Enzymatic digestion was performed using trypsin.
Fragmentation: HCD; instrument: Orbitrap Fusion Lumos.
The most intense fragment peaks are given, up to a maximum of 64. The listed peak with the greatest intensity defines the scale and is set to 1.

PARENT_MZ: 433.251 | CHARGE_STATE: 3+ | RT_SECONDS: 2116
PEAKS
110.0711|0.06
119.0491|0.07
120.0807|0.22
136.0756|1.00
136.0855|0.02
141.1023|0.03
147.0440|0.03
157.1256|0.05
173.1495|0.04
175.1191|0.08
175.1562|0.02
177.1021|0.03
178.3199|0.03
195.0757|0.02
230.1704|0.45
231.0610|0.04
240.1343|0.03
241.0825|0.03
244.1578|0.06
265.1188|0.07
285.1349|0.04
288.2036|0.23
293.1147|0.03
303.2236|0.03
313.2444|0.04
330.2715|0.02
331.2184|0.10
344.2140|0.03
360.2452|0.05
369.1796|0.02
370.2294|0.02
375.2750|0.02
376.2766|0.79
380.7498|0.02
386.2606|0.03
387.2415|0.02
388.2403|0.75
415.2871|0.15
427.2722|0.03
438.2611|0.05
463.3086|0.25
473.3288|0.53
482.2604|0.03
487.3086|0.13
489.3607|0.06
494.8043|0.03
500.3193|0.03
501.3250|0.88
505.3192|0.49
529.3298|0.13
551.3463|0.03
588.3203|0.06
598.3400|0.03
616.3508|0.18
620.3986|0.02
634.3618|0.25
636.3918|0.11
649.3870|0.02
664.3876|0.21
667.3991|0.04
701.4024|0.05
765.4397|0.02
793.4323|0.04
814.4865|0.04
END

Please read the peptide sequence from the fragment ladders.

The precursor ion at m/z 433.251 carries charge 3+, so its neutral mass is 1296.731 Da.

Reading from the C-terminal end, the y series starts at water plus a proton (19.018):
y1 376.2766: +357.2588 = K(+229.16)
y2 505.3192: +129.0426 = E
y3 634.3618: +129.0426 = E
End of the y ladder to MH+: 663.38 = a stretch that the mass alone does not identify

Starting from a proton (1.007), the b series reads from the N-terminus:
b1 331.2184: +330.2111 = T with the terminal +229.16
b2 388.2403: +57.0219 = G
b3 501.3250: +113.0847 = L/I
b4 664.3876: +163.0626 = Y
b5 793.4323: +129.0447 = E
The whole peptide (MH+ - H2O) lies 486.30 above the last b ion, matching a gap (could be E + K(+229.16), in either order)

The matching peptide is (+229.16)-TGIYEEK(+229.16); 1296.733 Da is its calculated mass. Telling L from I takes more than these masses.

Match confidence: almost certain, 99%
Assigned peaks: 136.08: immonium Y, 230.17: tag ion, 244.16: y2-18^2+, 265.12: internal YE-28, 293.11: internal YE, 303.22: a1, 331.22: b1, 360.25: a2, 370.23: b2-18, 376.28: y1, 388.24: b2, 473.33: a3, 487.31: y2-18, 501.33: b3, 505.32: y2, 616.35: y3-18, 634.36: y3, 636.39: a4, 664.39: b4, 765.44: a5, 793.43: b5